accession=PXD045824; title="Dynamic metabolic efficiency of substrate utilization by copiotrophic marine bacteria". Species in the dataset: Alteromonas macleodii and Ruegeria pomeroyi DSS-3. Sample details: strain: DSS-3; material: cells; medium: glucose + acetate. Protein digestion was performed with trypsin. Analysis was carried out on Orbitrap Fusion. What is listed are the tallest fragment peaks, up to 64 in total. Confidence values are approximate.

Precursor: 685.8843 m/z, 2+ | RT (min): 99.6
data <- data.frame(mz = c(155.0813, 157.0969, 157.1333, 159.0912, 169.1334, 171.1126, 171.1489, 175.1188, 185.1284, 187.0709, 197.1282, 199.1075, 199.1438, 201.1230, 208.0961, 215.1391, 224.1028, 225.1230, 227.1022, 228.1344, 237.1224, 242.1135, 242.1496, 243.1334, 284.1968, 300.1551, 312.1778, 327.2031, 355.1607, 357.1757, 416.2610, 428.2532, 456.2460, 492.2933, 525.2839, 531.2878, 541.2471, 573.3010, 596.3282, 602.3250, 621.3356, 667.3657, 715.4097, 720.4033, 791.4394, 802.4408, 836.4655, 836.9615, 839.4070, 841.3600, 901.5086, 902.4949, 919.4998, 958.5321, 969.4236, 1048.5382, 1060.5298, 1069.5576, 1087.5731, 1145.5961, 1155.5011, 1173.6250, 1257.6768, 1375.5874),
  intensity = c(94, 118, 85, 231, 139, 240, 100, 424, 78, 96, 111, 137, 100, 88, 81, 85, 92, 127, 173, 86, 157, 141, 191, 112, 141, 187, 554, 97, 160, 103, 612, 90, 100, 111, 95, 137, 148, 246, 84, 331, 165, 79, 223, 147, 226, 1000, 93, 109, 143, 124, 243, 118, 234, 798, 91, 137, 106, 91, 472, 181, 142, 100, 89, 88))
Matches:
1. LGIEGVSLADGALR (0.99)
PTMs: none; Elemental formula: C59H103N17O20; Error: -1.8 ppm; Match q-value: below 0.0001; Protein's organism: Ruegeria pomeroyi; Observed mass: 1369.754 Da; Order taken from the database: G11-L13
Annotated peaks: 175.1188: y1 +R | 416.2610: y4 +GAL | 531.2878: y5 +D | 602.3250: y6 +A | 715.4097: y7 +L | 802.4408: y8 +S | 901.5086: y9 +V | 958.5321: y10 +G | 1087.5731: y11 +E | 1257.6768: y13 +GI | 171.1126: b2 +LG | 284.1968: b3 +I | 1069.5576: y11-H2O | 157.1333: internal LA-CO | 185.1284: internal LA | 187.0709: internal EG | 201.1230: internal SL | 215.1391: internal IE-CO | 225.1230: internal IE-H2O | 242.1496: internal GAL | 243.1334: internal IE | 300.1551: internal GIE | 357.1757: internal GIEG
Likely interfering peptide: VGAPEQAVEGFLR, charge 2, m/z 686.86; its peaks: 157.0969: b2 | 228.1344: b3 | 492.2933: y4 | 621.3356: y5 | 720.4033: y6 | 791.4394: y7 | 919.4998: y8 | 1048.5382: y9 | 1145.5961: y10